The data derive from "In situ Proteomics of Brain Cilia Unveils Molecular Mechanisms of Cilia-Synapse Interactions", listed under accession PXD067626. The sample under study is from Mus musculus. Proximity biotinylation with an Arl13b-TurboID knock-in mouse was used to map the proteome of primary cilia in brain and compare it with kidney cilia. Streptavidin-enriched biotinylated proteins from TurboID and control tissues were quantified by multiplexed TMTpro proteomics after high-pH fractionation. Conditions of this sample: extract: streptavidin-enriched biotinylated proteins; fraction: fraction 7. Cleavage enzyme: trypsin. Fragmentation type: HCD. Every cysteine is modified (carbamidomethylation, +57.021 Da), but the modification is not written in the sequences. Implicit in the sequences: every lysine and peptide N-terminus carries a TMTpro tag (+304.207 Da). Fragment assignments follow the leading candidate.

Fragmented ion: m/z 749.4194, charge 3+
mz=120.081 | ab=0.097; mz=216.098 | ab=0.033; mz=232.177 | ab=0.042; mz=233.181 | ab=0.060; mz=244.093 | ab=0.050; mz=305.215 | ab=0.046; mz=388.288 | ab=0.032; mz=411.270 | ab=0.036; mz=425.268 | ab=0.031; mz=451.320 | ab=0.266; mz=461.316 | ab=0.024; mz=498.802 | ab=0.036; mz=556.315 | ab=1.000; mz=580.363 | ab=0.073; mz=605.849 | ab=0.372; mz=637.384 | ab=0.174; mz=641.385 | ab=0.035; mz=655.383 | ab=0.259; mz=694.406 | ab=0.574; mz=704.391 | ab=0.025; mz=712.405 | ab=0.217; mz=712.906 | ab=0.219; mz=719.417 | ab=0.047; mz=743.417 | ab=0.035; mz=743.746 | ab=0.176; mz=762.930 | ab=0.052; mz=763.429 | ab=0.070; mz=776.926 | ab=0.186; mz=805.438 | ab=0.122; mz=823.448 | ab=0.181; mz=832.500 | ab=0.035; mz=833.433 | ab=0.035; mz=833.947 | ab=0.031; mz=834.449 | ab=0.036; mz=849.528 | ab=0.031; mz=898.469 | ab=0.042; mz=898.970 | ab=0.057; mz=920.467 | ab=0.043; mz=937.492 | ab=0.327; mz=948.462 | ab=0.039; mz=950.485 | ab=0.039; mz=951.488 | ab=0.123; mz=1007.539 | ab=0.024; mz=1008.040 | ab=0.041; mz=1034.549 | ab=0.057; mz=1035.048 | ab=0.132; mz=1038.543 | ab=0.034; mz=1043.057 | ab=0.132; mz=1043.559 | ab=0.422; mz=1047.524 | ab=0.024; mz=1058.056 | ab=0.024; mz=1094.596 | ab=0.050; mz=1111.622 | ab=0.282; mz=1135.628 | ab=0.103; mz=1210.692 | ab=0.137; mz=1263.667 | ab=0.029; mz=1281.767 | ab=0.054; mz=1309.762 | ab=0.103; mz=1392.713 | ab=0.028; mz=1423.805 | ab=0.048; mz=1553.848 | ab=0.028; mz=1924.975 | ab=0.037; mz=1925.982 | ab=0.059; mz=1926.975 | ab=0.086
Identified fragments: 451.320 y1+; 580.363 y2+; 637.384 y3+; 694.406 y4+; 823.448 y5+; 937.492 y6+; 1135.628 y8+; 461.316 b1+; 849.528 b4+; 425.268 b4++; 498.802 b5++; 1111.622 b6+; 556.315 b6++; 1210.692 b7+; 605.849 b7++; 1309.762 b8+; 655.383 b8++; 1423.805 b9+; 712.405 b9++; 776.926 b10++; 805.438 b11++; 833.947 b12++; 898.469 b13++; 920.467 y6-NH3+; 719.417 b3-NH3+; 832.500 b4-NH3+; 1094.596 b6-NH3+; 1281.767 a8+; 743.417 prec-H2O+++; 743.746 prec-NH3+++; 216.098 internal NE-CO; 244.093 internal NE; 120.081 imm(F); 305.215 intact tag; 712.906 b9++ M+1; 834.449 b12++ M+1; 898.970 b13++ M+1
Peptide call: RQFIFDVVNEGGEK
Conf.: 99%
Lower-ranked matches: none close
Mods: only the fixed ones | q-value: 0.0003 | Precursor neutral mass: 2245.236 Da | Order taken from the database: Q2-I4